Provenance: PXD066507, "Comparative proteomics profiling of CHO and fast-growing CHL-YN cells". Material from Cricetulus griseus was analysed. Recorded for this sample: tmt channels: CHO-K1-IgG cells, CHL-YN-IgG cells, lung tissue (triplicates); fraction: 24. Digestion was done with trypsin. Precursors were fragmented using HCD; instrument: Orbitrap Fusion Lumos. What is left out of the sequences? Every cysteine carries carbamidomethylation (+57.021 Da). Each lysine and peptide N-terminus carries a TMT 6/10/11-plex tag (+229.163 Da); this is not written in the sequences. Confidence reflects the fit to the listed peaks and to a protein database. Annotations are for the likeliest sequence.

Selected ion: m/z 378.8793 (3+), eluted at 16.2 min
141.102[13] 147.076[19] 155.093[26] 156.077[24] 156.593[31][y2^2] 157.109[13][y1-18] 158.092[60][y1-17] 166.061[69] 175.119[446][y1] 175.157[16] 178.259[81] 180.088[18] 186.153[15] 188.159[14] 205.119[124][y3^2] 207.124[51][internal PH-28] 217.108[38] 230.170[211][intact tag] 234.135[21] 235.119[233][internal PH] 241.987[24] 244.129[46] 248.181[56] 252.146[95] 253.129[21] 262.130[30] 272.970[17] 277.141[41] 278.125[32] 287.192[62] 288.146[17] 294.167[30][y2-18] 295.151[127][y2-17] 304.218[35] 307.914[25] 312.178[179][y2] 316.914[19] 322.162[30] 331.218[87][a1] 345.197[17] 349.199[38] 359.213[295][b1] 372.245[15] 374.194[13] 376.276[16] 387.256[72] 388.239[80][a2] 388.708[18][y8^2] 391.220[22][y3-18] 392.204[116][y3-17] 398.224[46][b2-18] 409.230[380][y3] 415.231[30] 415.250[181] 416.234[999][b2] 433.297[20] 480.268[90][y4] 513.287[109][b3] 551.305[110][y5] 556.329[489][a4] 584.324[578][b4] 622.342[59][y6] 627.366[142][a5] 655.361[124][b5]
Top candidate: EGPAAAPHR
Confidence in the match: confident
Mods: only the fixed ones | Chemical formula: C46[13C]4H80N15[15N]O14 | Calculated mass: 1133.6144 Da | Precursor error: +1.4 ppm | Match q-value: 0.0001 | From protein: Endoplasmic reticulum metallopeptidase 1 (Ermp1, A0A8C2MT03) | Location: 21-29 | Taxon: Cricetulus griseus | Order not shown by the fragments: none